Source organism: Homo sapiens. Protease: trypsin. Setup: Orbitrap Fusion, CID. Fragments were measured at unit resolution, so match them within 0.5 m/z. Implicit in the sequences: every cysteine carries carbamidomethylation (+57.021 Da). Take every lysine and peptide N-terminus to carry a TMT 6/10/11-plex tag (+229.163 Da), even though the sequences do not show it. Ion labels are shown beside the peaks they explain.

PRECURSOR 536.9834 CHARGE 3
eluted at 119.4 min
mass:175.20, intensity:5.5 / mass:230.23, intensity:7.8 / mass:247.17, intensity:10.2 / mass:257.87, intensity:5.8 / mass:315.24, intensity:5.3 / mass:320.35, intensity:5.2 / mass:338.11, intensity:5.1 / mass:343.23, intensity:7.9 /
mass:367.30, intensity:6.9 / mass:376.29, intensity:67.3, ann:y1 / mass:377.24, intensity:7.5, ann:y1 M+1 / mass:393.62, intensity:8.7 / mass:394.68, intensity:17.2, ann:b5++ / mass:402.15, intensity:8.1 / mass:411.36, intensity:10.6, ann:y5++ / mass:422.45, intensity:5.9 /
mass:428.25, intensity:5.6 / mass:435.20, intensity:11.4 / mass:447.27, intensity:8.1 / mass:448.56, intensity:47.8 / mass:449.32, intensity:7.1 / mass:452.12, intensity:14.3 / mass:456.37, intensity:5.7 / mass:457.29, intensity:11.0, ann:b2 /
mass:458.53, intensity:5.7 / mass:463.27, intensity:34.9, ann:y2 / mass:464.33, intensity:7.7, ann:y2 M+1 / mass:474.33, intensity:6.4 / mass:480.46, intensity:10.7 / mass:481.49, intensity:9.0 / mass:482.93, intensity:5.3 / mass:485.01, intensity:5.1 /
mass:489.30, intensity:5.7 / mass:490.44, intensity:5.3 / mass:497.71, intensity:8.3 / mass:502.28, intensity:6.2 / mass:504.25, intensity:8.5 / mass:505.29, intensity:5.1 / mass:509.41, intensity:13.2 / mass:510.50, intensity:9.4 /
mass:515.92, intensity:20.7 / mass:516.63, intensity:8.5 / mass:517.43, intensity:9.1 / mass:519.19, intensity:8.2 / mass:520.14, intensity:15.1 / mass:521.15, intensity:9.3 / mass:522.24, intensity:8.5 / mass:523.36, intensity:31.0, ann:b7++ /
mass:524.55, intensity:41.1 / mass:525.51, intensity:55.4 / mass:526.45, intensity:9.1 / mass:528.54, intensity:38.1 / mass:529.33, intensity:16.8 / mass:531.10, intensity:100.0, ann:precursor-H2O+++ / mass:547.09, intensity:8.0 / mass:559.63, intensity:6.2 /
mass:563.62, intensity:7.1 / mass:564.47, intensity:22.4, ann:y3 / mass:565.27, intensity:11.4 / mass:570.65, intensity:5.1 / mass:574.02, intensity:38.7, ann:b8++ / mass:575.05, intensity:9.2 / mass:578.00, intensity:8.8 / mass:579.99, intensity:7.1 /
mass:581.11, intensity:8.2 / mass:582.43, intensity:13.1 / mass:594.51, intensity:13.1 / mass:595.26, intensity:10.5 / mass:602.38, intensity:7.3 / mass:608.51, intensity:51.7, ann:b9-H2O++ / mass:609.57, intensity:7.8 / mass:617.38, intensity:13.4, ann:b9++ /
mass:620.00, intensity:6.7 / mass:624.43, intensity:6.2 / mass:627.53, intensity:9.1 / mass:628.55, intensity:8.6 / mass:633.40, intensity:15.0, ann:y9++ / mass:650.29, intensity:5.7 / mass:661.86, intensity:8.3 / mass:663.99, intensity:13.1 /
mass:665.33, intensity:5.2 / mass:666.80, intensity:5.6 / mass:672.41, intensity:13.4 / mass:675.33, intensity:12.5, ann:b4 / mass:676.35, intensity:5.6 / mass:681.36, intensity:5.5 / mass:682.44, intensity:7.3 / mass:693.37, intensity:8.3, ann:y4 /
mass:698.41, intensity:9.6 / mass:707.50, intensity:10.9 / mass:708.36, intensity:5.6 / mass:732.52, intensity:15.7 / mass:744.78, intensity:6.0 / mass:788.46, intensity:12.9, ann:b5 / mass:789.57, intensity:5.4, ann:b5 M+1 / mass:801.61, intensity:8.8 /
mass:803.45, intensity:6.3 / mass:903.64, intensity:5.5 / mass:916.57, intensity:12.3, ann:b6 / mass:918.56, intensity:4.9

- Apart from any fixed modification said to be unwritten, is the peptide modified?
  None.

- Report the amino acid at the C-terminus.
  It is lysine (K).

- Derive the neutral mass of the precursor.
  The value is 1607.928 Da, the product of (m/z − 1.00728) and 3.

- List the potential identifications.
  NIFAIQETSK
Estimated confidence: confident
Other possibilities: none found

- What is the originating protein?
  Isoform Sp100-C of Nuclear autoantigen Sp-100 (SP100, P23497-4), residues 870 to 879.